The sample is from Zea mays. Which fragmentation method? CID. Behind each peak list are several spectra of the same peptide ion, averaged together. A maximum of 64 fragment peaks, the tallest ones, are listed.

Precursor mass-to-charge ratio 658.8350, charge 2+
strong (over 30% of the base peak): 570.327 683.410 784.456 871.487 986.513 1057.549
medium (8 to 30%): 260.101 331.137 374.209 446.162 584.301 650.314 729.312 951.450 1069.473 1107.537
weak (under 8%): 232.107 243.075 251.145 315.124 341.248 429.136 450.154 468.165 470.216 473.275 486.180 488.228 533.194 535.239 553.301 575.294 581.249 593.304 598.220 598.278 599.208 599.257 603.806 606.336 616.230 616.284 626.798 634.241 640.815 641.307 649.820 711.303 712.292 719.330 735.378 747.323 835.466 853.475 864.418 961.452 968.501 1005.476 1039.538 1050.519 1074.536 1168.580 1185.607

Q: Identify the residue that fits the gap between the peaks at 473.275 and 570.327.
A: gap=97.052; residue=proline (P); residue mass=97.053

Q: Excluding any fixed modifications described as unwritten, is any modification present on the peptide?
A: No modification to report.

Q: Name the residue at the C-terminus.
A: Arginine, symbol R.

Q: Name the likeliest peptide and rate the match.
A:
1) MQADSTLPVAQR, high

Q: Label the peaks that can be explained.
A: 232.107 = a2, 243.075 = b2-17, 260.101 = b2, 315.124 = internal-QAD, 331.137 = b3, 374.209 = y3, 429.136 = b4-17, 446.162 = b4, 473.275 = y4, 533.194 = b5, 553.301 = y5-17, 570.327 = y5, 584.301 = y11-18^2+, 593.304 = y11^2+, 616.230 = b6-18, 634.241 = b6, 649.820 = parent-18^2+, 650.314 = parent-17^2+, 683.410 = y6, 719.330 = a7, 729.312 = b7-18, 747.323 = b7, 784.456 = y7, 853.475 = y8-18, 871.487 = y8, 968.501 = y9-18, 986.513 = y9, 1039.538 = y10-18, 1057.549 = y10, 1168.580 = y11-17, 1185.607 = y11